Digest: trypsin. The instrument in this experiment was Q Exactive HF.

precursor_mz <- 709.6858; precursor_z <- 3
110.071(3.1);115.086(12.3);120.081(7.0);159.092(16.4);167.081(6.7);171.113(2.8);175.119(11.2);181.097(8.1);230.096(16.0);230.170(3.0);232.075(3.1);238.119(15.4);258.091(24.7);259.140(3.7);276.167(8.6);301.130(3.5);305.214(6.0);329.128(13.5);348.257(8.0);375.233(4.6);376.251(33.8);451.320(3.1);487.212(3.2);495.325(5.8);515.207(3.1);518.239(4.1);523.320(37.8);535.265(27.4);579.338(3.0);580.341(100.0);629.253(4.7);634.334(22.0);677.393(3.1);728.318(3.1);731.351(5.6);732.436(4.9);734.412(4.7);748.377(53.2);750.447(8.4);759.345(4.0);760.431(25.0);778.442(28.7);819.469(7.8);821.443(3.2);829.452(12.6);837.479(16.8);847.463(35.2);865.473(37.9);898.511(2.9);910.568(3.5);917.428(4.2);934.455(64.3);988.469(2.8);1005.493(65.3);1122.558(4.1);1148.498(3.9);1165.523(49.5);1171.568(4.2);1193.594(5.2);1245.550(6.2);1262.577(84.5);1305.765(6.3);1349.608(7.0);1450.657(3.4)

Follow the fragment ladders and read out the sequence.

A precursor at m/z 709.6858 with charge 3+ means a neutral mass of 2126.036 Da.

y series, C-terminal end first, starting from the mass of water plus a proton (19.018):
y1 175.119: +156.101 = R
y2 276.167: +101.048 = T
y3 375.233: +99.066 = V
y4 535.265: +160.032 = C(+57.02)
y5 634.334: +99.069 = V
y6 748.377: +114.043 = N
y7 934.455: +186.078 = W
y8 1005.493: +71.038 = A
y9 1165.523: +160.030 = C(+57.02)
y10 1262.577: +97.054 = P
y11 1349.608: +87.031 = S
y12 1450.657: +101.049 = T
Intact peptide (MH+) less the final y ion: 676.39 = a gap, not read here

b ions in order from the N-terminus, measured from a proton (1.007):
b1 376.251: +375.244 = A with the terminal +304.21
b2 523.320: +147.069 = F
b3 580.341: +57.021 = G
b4 677.393: +97.052 = P
b5 778.442: +101.049 = T
b6 865.473: +87.031 = S
b8 1122.558: +257.085 = a gap that fits C(+57.02) + P, or E + Q (order open)
b9 1193.594: +71.036 = A

So the match is [+304.2071]-AFGPTSPC[+57.0215]AWNVC[+57.0215]VTR, and its mass works out to 2126.036 Da.

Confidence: 99%
Annotated peaks: 120.081 is imm(F); 159.092 is imm(W); 175.119 is y1; 230.096 is internal PC[+57.0215]-CO; 232.075 is internal C[+57.0215]A; 258.091 is internal PC[+57.0215]; 259.140 is y2-NH3; 276.167 is y2; 301.130 is internal WN; 305.214 is cleaved tag; 329.128 is internal PC[+57.0215]A; 348.257 is a1; 375.233 is y3; 376.251 is b1; 495.325 is a2; 515.207 is internal PC[+57.0215]AW; 518.239 is y4-NH3; 523.320 is b2; 535.265 is y4; 580.341 is b3; 629.253 is internal PC[+57.0215]AWN; 634.334 is y5; 677.393 is b4; 728.318 is internal PC[+57.0215]AWNV; 731.351 is y6-NH3; 748.377 is y6; 750.447 is a5; 760.431 is b5-H2O; 778.442 is b5; 837.479 is a6; 847.463 is b6-H2O; 865.473 is b6; 917.428 is y7-NH3; 934.455 is y7; 988.469 is y8-NH3; 1005.493 is y8; 1122.558 is b8; 1148.498 is y9-NH3; 1165.523 is y9; 1193.594 is b9; 1245.550 is y10-NH3; 1262.577 is y10; 1349.608 is y11; 1450.657 is y12